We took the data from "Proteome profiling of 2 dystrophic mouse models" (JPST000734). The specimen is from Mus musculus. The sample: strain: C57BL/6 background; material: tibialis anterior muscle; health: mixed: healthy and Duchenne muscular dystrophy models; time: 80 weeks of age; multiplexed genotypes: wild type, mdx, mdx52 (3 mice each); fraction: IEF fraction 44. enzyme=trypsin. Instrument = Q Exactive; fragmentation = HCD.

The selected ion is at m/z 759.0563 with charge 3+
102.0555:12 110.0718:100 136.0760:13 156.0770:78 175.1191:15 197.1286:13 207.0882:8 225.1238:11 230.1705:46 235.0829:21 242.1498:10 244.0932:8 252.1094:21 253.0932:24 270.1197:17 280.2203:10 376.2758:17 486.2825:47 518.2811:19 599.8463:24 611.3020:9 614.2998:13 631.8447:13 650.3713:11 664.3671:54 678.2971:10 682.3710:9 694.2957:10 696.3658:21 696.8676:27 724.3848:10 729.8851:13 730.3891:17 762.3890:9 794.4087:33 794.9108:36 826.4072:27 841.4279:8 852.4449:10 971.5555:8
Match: (tmt)-K(tmt)M(ox)EGDLNEMEIQLNH
Estimated probability: 0.85
Calculated monoisotopic mass: 2274.1390 Da | Measured neutral mass: 2274.147 Da | Residues the ladder does not order: K1-D5, L6-N7, M9-E10, I11-L13
Peak labels: 156.0770 is y1 | 270.1197 is y2 | 518.2811 is b5++ | 631.8447 is b7++ | 696.3658 is b8++ | 826.4072 is b10++ | 252.1094 is y2-H2O | 253.0932 is y2-NH3 | 971.5555 is b5-CH4SO | 102.0555 is imm(E) | 110.0718 is imm(H) | 230.1705 is cleaved tag | 696.8676 is b8++ M+1